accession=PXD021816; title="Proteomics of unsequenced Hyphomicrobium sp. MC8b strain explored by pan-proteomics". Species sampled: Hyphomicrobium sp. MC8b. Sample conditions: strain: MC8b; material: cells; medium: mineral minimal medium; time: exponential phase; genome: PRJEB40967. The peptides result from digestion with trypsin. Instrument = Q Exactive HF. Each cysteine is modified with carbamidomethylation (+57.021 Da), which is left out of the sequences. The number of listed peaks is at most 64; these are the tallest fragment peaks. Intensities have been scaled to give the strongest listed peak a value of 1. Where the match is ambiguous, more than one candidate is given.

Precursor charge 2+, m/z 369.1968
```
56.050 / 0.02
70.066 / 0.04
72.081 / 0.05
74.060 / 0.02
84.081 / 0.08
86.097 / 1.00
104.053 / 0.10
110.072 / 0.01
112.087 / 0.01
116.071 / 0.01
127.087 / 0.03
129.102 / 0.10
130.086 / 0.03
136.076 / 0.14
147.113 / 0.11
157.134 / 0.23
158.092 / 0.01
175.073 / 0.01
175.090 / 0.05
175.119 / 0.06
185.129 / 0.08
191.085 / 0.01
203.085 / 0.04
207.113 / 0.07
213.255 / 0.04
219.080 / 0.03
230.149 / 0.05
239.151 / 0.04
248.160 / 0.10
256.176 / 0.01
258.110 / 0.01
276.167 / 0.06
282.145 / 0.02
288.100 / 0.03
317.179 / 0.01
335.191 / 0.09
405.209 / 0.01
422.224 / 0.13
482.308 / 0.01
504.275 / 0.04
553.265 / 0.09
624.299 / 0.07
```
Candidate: LAMSSTK
Probability correct: 0.99
Could also be: n/a
Molecular formula: C30H56N8O11S | Calculated monoisotopic mass: 736.3789 Da | Mass error: +0.2 ppm | Backbone bonds with an ion: 6 of 6 | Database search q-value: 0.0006 | Precursor neutral mass: 736.379 Da | Order not fixed by the main ion series: none
Labelled peaks:
```
56.050 / 0.02 "?"
70.066 / 0.04 "?"
72.081 / 0.05 "?"
74.060 / 0.02 "immonium T"
84.081 / 0.08 "immonium K-NH3"
86.097 / 1.00 "immonium L/I"
104.053 / 0.10 "immonium M"
110.072 / 0.01 "?"
112.087 / 0.01 "?"
116.071 / 0.01 "?"
127.087 / 0.03 "?"
129.102 / 0.10 "y1-H2O+"
130.086 / 0.03 "y1-NH3+"
136.076 / 0.14 "?"
147.113 / 0.11 "y1+"
157.134 / 0.23 "a2+"
158.092 / 0.01 "?"
175.073 / 0.01 "internal SS"
175.090 / 0.05 "internal AM-CO"
175.119 / 0.06 "?"
185.129 / 0.08 "b2+"
191.085 / 0.01 "internal MS-CO"
203.085 / 0.04 "internal AM"
207.113 / 0.07 "?"
213.255 / 0.04 "?"
219.080 / 0.03 "internal MS"
230.149 / 0.05 "y2-H2O+"
239.151 / 0.04 "?"
248.160 / 0.10 "y2+"
256.176 / 0.01 "?"
258.110 / 0.01 "?"
276.167 / 0.06 "?"
282.145 / 0.02 "?"
288.100 / 0.03 "?"
317.179 / 0.01 "y3-H2O+"
335.191 / 0.09 "y3+"
405.209 / 0.01 "?"
422.224 / 0.13 "y4+"
482.308 / 0.01 "?"
504.275 / 0.04 "?"
553.265 / 0.09 "y5+"
624.299 / 0.07 "y6+"
```